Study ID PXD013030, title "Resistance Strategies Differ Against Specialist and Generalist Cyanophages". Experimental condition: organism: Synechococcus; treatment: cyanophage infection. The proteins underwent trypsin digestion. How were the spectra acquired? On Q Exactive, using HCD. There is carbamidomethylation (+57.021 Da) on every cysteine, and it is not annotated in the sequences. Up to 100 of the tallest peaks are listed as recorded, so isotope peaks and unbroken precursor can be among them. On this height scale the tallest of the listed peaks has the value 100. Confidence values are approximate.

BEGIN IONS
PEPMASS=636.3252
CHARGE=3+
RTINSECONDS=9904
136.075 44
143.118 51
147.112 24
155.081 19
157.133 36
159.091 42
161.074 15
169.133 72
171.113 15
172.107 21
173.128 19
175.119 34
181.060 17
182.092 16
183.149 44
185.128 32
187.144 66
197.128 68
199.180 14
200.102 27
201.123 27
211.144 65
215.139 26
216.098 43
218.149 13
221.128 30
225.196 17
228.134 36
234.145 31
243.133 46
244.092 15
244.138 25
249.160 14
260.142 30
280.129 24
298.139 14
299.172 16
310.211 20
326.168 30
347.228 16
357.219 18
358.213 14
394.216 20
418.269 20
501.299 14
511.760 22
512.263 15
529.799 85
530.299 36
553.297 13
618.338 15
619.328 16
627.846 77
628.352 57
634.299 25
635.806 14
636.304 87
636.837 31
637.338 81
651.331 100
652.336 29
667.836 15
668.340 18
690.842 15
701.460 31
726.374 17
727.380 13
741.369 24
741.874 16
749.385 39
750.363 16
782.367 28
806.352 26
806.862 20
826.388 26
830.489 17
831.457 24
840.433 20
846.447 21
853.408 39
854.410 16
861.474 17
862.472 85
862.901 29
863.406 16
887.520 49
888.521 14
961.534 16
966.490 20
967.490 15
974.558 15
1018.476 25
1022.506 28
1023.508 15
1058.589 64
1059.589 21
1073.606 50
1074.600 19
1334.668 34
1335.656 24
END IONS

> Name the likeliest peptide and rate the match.
  SQPLFPAEALAMPGAHNR	high

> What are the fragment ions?
| m/z | ion |
|---|---|
| 651.331 | y6 |
| 216.098 | b2 |
| 853.408 | y8 |
| 175.119 | y1 |
| 1334.668 | y13 |
| 326.168 | y6++ |
| 652.336 | y6 13C |
| 782.367 | y7 |
| 634.299 | y6-NH3 |
| 741.369 | y14++ |
| 846.447 | y16++ |
| 966.490 | y9 |
| 668.340 | y13++ 13C |
| 854.410 | y8 13C |
| 741.874 | y14++ 13C |
| 667.836 | y13++ |
| 967.490 | y9 13C |

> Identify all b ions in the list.
b2.

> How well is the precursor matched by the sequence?
Expected m/z 636.3246; deviation +1.0 ppm.

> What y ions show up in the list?
y1, y6, y7, y8, y9, y13, y14 and y16.

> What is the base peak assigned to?
m/z 651.331 is due to y6, that is, the last 6 residues (PGAHNR), charge 1+.